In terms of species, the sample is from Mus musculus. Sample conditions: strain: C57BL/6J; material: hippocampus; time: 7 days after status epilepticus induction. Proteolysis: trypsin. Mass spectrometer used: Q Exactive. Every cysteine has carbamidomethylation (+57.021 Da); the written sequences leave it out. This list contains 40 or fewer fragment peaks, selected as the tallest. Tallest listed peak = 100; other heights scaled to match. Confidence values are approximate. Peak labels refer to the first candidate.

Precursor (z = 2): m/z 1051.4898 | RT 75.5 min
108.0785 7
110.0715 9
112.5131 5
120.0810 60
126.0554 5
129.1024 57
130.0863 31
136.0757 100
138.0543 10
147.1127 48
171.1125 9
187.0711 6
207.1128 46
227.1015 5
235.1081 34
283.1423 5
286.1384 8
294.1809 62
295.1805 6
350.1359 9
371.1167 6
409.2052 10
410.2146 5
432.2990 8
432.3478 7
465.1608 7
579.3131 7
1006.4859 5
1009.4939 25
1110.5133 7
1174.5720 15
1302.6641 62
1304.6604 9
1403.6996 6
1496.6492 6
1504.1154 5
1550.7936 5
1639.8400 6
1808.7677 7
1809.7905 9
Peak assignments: -
Ranked matches: unidentified
Neutral mass: 2100.965 Da